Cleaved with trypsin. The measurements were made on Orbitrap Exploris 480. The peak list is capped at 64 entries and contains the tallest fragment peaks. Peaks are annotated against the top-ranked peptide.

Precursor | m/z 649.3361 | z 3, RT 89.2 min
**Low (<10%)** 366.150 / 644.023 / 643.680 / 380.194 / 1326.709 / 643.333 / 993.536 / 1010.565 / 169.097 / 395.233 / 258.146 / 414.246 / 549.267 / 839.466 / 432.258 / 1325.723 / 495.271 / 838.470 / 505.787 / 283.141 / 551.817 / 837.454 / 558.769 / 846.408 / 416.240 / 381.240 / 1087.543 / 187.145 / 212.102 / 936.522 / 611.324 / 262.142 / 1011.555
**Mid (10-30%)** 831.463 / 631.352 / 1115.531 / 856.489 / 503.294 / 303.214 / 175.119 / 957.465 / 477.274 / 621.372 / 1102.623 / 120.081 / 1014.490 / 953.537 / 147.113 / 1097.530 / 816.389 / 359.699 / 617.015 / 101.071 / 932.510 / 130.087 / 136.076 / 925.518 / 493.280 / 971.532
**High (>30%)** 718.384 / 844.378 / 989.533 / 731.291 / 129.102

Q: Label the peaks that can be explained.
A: 175.119 y1, 303.214 y2, 432.258 y3, 503.294 y4, 631.352 y5, 718.384 y6, 359.699 y6++, 831.463 y7, 416.240 y7++, 932.510 y8, 989.533 y9, 495.271 y9++, 1102.623 y10, 551.817 y10++, 731.291 b6, 366.150 b6++, 844.378 b7, 957.465 b8, 1014.490 b9, 1115.531 b10, 414.246 y3-H2O, 971.532 y9-H2O, 1097.530 b10-H2O, 549.267 b10-H2O++, 816.389 a7, 1087.543 a10, 643.333 parent-H2O+++, 258.146 int. EK, 101.071 imm Q

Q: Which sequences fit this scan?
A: DEDRSQILGTISQAEKR 0.99

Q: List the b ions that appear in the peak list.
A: b6, b7, b8, b9 and b10.

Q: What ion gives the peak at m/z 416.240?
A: The peak at m/z 416.240 comes from y7++, that is, the last 7 residues (ISQAEKR), charge 2+.

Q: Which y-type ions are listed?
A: y1, y2, y3, y4, y5, y6, y7, y8, y9 and y10.

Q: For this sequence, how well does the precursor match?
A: The mass error is 0.0 ppm, as the calculated m/z is 649.3361.